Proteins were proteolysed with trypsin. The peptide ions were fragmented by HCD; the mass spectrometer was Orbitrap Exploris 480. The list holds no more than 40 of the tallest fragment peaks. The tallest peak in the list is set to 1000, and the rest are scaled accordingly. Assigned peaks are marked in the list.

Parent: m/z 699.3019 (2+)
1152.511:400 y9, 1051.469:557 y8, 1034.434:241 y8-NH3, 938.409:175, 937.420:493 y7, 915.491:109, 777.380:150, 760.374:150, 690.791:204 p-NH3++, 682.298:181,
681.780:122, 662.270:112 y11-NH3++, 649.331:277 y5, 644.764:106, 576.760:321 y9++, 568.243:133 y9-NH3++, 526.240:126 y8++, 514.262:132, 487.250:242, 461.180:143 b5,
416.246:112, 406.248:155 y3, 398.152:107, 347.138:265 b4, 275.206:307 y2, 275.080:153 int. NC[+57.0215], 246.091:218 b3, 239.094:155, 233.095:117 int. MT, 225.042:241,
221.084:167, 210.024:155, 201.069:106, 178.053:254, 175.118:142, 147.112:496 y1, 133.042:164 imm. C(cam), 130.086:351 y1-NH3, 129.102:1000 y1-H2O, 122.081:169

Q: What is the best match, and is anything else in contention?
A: GGMTNC[+57.0215]QNEMKK
Match probability: 99%

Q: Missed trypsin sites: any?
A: The enzyme failed to cut after K11, giving a count of 1.

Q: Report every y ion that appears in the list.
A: y1, y2, y3, y5, y7, y8 and y9.